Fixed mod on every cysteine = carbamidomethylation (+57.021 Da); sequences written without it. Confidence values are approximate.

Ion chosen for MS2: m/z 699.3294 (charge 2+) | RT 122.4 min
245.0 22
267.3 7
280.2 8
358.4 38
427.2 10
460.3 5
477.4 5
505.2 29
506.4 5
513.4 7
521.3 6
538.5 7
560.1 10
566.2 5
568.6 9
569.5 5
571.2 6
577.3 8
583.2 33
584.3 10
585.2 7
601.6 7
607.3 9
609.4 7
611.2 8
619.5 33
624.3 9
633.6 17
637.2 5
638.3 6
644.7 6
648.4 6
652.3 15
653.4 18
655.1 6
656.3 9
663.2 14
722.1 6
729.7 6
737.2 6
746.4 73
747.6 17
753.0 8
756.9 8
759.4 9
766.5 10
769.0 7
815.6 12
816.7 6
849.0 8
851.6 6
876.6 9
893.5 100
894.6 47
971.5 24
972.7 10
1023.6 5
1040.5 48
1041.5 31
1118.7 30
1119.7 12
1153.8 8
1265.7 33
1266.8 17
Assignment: DELFFYRFFN (secure)
Molecular formula: C70H88N14O17; Precursor mass error: -0.7 ppm; Share of listed intensity explained: 69%; Bonds covered: 8 of 9; Protein match: Uncharacterized protein C4F10.09c (SPAC4F10.09c, O36021); Location: 690-699; Taxon: Schizosaccharomyces pombe; Precursor neutral mass: 1396.644 Da; Stretches of unproven order: D1-E2
Identified fragments:
245.0 22 b2
267.3 7 ?
280.2 8 y2
358.4 38 b3
427.2 10 y3
460.3 5 ?
477.4 5 ?
505.2 29 b4
506.4 5 b4 isotope
513.4 7 ?
521.3 6 ?
538.5 7 ?
560.1 10 b8^2+
566.2 5 y4-NH3
568.6 9 ?
569.5 5 ?
571.2 6 ?
577.3 8 y8^2+
583.2 33 y4
584.3 10 y4 isotope
585.2 7 ?
601.6 7 ?
607.3 9 ?
609.4 7 ?
611.2 8 ?
619.5 33 ?
624.3 9 a5 or b9-H2O^2+
633.6 17 ?
637.2 5 ?
638.3 6 ?
644.7 6 ?
648.4 6 ?
652.3 15 b5
653.4 18 ?
655.1 6 ?
656.3 9 ?
663.2 14 ?
722.1 6 ?
729.7 6 ?
737.2 6 ?
746.4 73 y5
747.6 17 y5 isotope
753.0 8 ?
756.9 8 ?
759.4 9 ?
766.5 10 ?
769.0 7 ?
815.6 12 b6
816.7 6 b6 isotope
849.0 8 ?
851.6 6 ?
876.6 9 ?
893.5 100 y6
894.6 47 y6 isotope
971.5 24 b7
972.7 10 b7 isotope
1023.6 5 y7-NH3
1040.5 48 y7
1041.5 31 y7 isotope
1118.7 30 b8
1119.7 12 b8 isotope
1153.8 8 ?
1265.7 33 b9
1266.8 17 b9 isotope

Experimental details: Sample species: Schizosaccharomyces pombe OY26. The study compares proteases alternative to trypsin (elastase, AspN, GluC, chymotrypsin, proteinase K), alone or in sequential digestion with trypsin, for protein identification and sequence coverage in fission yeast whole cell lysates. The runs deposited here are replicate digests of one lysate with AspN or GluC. The sample: strain: oy26; material: whole cell lysate; extract: in-gel digest with AspN. Proteins were cut into peptides with Asp-N. Peptides were fragmented with CID and the spectra were recorded on LTQ Orbitrap Elite. The fragment scans are low resolution (about ±0.5 m/z).